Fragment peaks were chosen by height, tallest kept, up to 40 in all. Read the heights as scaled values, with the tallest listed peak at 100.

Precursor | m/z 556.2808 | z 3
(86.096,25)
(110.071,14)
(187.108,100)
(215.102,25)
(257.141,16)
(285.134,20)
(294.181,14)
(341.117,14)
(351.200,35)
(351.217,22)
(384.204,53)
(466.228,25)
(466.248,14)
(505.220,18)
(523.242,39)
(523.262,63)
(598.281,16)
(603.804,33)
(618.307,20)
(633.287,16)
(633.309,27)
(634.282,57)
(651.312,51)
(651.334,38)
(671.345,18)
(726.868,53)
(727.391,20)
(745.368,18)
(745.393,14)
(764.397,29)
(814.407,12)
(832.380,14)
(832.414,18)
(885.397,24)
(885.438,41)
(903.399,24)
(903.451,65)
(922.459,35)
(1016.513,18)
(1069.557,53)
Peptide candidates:
  DVFVHFSAIQGN(deam)GFK, 0.99
PTMs: deamidation on N12
Monoisotopic mass: 1665.8151 Da
Bonds covered: 10 of 14
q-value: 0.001
Source protein: Cold shock-like protein CspC (cspC, P0A9Y8)
Position in protein: 28-42
Taxon: Escherichia coli
Observed mass: 1665.821 Da
Stretches of unproven order: D1-V2, F3-V4, H5-F6, F14-K15
Peak assignments: 86.096 (imm L/I); 110.071 (imm H); 187.108 (a2); 215.102 (b2); 257.141 (internal HF-CO); 285.134 (internal HF); 294.181 (y2); 351.200 (y3); 384.204 (internal FVH); 466.228 (y4); 523.242 (y5); 603.804 (y11²⁺); 634.282 (y6-NH3); 651.312 (y6); 726.868 (y13²⁺); 745.368 (b6); 764.397 (y7); 832.414 (b7); 885.438 (b8-H2O); 903.451 (b8); 922.459 (y9); 1016.513 (b9)

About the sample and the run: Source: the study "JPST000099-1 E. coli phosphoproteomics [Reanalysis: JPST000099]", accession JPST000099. The sample was sourced from Escherichia coli. Sample details: extract: phosphopeptide enrichment. The proteins had been digested by trypsin. Measurements were performed with TripleTOF 5600 as the instrument.